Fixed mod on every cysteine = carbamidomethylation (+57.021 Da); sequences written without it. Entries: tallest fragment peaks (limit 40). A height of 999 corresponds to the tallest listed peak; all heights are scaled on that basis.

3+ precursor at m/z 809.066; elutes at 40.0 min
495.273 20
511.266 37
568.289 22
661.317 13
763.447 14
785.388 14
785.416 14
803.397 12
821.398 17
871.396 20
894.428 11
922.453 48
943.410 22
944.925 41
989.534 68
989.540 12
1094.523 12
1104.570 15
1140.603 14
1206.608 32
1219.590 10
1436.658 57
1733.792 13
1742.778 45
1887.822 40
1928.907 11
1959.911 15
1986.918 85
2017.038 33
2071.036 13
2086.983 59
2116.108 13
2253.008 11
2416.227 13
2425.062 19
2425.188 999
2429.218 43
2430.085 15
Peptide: none found
Observed mass: 2424.176 Da

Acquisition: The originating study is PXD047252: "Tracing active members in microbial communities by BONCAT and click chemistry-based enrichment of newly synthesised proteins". Organisms in this study: Saccharomyces cerevisiae and Escherichia coli str. K-12 substr. W3110. Sample details: extract: newly synthesised protein eluate (amino acid-blocked streptavidin beads). Enzyme used for proteolysis: trypsin. Mass spectrometer: Bruker Daltonics timsTOF series.